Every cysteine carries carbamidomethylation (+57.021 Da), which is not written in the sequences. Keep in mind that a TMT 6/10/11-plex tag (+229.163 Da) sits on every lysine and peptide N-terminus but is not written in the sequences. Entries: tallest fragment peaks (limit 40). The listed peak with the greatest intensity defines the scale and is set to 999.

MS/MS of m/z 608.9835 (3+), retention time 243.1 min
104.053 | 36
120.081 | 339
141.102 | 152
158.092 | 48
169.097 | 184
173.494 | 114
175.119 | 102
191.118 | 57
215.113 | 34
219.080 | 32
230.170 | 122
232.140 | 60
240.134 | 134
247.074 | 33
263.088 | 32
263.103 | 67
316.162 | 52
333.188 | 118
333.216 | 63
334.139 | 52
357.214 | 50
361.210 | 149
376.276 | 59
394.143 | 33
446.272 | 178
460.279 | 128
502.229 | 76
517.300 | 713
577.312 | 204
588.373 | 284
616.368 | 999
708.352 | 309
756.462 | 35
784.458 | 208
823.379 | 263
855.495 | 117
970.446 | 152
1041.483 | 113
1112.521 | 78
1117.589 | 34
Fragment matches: y1 +R (175.12), y2 +G (232.14), y3 +T (333.19), y4 +L (446.27), y5 +M (577.31), y6 +M (708.35), y7 +D (823.38), y8 +F (970.45), y9 +A (1041.48), y10 +A (1112.52), b1 +M (361.21), b2 +V (460.28), b3 +G (517.30), b4 +V (616.37), b6 +PA (784.46), b7 +A (855.50), b9 +FD (1117.59), y1-NH3 (158.09), y2-NH3 (215.11), y3-NH3 (316.16), a1 (333.22), a4 (588.37), a6 (756.46), int PA-CO (141.10), int PA (169.10), int DM-CO (219.08), int PAA (240.13), int DM (247.07), int MM (263.09), int FD (263.10), int AFD (334.14), int FDM (394.14), int PAAFD (502.23), immonium M (104.05), immonium F (120.08), whole tag (230.17)
Sequences that fit:
1) MVGVPAAFDMMLTGR: almost certain
Monoisotopic mass: 1823.9299 Da | Backbone bonds with an ion: 14 of 14 | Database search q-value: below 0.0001 | Order not fixed by the main ion series: none

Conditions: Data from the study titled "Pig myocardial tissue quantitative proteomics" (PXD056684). The sample was prepared from Sus scrofa domesticus. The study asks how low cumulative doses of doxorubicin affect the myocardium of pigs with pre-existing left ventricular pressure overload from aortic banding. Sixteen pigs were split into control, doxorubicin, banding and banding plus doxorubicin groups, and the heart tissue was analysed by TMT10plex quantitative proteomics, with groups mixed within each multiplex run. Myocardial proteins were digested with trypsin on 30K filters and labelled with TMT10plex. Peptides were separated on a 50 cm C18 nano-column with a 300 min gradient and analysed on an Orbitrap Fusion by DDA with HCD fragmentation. Recorded for this sample: strain: Large White; material: myocardial tissue. Enzyme used for proteolysis: trypsin. Spectra from Orbitrap Fusion, fragmentation method HCD.